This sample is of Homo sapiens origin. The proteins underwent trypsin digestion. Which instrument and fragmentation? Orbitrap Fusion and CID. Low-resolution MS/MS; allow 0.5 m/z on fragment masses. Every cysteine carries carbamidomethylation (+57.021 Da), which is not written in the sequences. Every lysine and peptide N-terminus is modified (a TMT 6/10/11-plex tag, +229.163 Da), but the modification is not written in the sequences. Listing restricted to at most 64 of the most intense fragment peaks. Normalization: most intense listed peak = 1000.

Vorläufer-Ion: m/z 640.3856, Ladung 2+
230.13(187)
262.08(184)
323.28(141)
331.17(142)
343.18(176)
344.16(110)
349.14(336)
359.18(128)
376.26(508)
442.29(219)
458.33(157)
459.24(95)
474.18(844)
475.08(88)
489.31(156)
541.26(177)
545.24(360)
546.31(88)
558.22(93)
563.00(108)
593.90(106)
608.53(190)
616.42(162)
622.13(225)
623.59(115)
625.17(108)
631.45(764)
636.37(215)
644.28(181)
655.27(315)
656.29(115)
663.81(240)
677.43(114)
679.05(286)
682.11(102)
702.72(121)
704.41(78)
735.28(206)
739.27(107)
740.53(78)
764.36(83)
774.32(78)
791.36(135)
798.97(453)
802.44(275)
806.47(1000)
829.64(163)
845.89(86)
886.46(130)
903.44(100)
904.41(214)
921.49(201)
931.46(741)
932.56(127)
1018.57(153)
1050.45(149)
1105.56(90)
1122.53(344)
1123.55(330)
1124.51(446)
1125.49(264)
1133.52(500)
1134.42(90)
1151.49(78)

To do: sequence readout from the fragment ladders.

The precursor ion at m/z 640.3856 carries charge 2+, so its neutral mass is 1278.757 Da.

y series | from C-terminus | start H2O + H+ (19.018):
y1 376.26: +357.24 = K(+229.16)
y2 489.31: +113.05 = L/I
y3 636.37: +147.06 = F
y5 806.47: +170.10 = a gap (could be A + V, or G + L/I, in either order)
y6 921.49: +115.02 = D
Taking the last y ion from MH+ leaves 358.27 = E with the terminal +229.16

The b series goes from the N-terminus, and its starting value is a proton (1.007):
b1 359.18: +358.17 = E with the terminal +229.16
b2 474.18: +115.00 = D
b3 545.24: +71.06 = A
b4 644.28: +99.04 = V
b5 791.36: +147.08 = F
b6 904.41: +113.05 = L/I
Last b -> MH+ - H2O (whole peptide): 357.34 = K(+229.16)

The peptide comes out as EDAVFLK, calculated mass 1278.759 Da. The ladders do not distinguish L from I.

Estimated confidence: very strong, 99%
Peak labels:
a1 331.17
b1 359.18
y1 376.26
b2 474.18
b2 M+1 475.08
y2 489.31
b3 545.24
b3 M+1 546.31
precursor-H2O^2 631.45
y3 636.37
b4 644.28
b5-NH3 774.32
b5 791.36
y5 806.47
b6-H2O 886.46
b6 904.41
y6 921.49